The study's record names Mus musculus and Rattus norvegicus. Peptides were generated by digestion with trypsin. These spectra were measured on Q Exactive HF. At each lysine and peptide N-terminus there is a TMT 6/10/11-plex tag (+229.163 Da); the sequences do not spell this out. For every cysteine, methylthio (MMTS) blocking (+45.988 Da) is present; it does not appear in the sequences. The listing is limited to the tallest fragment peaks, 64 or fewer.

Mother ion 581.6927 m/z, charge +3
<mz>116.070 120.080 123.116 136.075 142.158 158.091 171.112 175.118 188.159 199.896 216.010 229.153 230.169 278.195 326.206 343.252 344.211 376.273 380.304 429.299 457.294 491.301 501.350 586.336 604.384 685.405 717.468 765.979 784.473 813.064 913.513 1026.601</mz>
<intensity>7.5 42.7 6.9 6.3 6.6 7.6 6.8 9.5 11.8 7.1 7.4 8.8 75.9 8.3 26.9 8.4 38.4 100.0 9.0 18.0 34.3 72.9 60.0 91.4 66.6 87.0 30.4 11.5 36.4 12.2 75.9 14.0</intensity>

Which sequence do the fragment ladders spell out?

Since the precursor at m/z 581.6927 has charge 3+, its neutral mass is 1742.056 Da.

y ladder (C-terminus first), start = water + proton (19.018):
y1 376.273: +357.255 = K(+229.16)
y2 491.301: +115.028 = D
y3 604.384: +113.083 = L/I
y4 717.468: +113.084 = L/I
The last y ion falls 1025.60 short of MH+, which corresponds to a gap (residues unknown)

b series, read from the N-terminus, beginning at a proton (1.007):
b1 344.211: +343.204 = N with the terminal +229.16
b2 457.294: +113.083 = L/I
b3 586.336: +129.042 = E
b4 685.405: +99.069 = V
b5 784.473: +99.068 = V
b6 913.513: +129.040 = E
b7 1026.601: +113.088 = L/I

The matched peptide reads NIEVVELLLDK and has a calculated mass of 1742.060 Da. The mass differences alone cannot distinguish L from I.

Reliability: 0.99
Peak labels: 230.169 (intact tag), 344.211 (b1), 376.273 (y1), 429.299 (a2), 457.294 (b2), 491.301 (y2), 586.336 (b3), 604.384 (y3), 685.405 (b4), 717.468 (y4), 784.473 (b5), 913.513 (b6), 1026.601 (b7)